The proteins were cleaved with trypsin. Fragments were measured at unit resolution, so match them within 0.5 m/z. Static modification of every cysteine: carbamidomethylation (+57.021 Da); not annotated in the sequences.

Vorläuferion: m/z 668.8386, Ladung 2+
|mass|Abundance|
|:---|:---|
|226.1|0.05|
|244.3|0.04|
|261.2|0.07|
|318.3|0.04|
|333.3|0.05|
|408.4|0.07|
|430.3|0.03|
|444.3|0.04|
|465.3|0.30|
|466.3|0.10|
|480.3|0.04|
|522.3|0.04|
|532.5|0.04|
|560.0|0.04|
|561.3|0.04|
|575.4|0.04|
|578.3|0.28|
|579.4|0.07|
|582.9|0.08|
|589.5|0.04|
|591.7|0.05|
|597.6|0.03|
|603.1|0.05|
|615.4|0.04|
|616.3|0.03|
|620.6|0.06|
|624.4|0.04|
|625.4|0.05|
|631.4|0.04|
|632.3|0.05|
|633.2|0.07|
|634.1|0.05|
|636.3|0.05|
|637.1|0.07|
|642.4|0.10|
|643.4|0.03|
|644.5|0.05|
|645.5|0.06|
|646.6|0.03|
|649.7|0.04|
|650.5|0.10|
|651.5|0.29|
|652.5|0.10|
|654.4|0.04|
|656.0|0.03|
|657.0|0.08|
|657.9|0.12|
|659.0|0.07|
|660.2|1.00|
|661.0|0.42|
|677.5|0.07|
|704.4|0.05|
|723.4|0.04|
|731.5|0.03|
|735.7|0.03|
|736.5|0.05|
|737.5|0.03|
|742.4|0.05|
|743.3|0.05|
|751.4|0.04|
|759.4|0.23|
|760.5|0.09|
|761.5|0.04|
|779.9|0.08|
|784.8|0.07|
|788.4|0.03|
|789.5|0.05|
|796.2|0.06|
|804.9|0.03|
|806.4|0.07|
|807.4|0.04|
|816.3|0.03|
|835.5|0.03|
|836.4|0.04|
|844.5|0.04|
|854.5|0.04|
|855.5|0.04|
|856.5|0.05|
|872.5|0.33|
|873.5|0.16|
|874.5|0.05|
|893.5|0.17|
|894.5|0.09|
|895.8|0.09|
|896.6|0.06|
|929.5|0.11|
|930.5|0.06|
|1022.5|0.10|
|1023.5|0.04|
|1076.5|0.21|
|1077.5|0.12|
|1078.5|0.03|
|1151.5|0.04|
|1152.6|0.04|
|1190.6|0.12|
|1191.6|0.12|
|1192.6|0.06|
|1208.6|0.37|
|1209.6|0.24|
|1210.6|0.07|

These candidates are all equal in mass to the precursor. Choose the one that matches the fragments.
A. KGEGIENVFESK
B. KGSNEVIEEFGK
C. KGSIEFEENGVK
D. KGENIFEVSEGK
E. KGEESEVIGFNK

E fits best.

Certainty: 99%
Annotated peaks:
| m/z | ion |
|---|---|
| 261.2 | y2 |
| 408.4 | y3 |
| 444.3 | b4 |
| 465.3 | y4 |
| 466.3 | y4 M+1 |
| 561.3 | y5-17 |
| 578.3 | y5 |
| 579.4 | y5 M+1 |
| 642.4 | b6-18 |
| 643.4 | b6-18 M+1 |
| 660.2 | prec-18^2 |
| 677.5 | y6 |
| 742.4 | b7-17 |
| 759.4 | b7 |
| 760.5 | b7 M+1 |
| 788.4 | y7-18 |
| 806.4 | y7 |
| 807.4 | y7 M+1 |
| 844.5 | a8 |
| 854.5 | b8-18 |
| 855.5 | b8-17 |
| 872.5 | b8 |
| 873.5 | b8 M+1 |
| 893.5 | y8 |
| 894.5 | y8 M+1 |
| 929.5 | b9 |
| 930.5 | b9 M+1 |
| 1022.5 | y9 |
| 1023.5 | y9 M+1 |
| 1076.5 | b10 |
| 1077.5 | b10 M+1 |
| 1151.5 | y10 |
| 1190.6 | b11 |
| 1191.6 | y11-17 |
| 1192.6 | y11-17 M+1 |
| 1208.6 | y11 |
| 1209.6 | y11 M+1 |